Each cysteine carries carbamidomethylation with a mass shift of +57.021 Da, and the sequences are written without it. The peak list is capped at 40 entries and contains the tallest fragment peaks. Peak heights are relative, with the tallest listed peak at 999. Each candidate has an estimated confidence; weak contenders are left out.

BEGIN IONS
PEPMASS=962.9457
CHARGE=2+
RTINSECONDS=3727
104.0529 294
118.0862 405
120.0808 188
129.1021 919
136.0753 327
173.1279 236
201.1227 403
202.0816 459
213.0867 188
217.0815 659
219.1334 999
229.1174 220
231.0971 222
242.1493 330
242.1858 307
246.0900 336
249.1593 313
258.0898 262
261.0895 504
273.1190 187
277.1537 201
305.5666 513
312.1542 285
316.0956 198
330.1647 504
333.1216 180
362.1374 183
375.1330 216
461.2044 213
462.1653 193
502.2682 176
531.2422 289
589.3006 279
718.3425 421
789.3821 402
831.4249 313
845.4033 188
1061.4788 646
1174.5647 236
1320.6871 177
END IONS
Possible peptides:
  SELKMEIDDLASNMETV [high, 99%]
PTMs: none; Calculated mass: 1923.8805 Da; Share of listed intensity explained: 69%; Protein: Myosin-4 (Myh4, Q5SX39); Residues: 1226-1242; Precursor neutral mass: 1923.877 Da; Specificity: one end was not made by the enzyme; Residues whose order the peaks leave open: S1-E2, K4-M5, A11-E15
Fragment annotation: immonium M 104.0529, y1 118.0862, y2-H2O 201.1227, int(SN) 202.0816, int(ET-H2O) 213.0867, b2 217.0815, y2 219.1334, int(ID) 229.1174, int(ET) 231.0971, int(LK) 242.1858, int(NM) 246.0900, int(ME) 261.0895, int(ASN) 273.1190, b3-H2O 312.1542, b3 330.1647, int(SNM) 333.1216, int(MET) 362.1374, int(NME) 375.1330, y4-H2O 461.2044, int(SNME) 462.1653, int(ELKM) 502.2682, b9^2 531.2422, b5 589.3006, b6 718.3425, b7 831.4249, b9 1061.4788, b10 1174.5647

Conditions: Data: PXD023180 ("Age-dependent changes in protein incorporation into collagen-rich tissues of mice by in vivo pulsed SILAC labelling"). The sample was sourced from Mus musculus. Digested with trypsin. These are HCD spectra.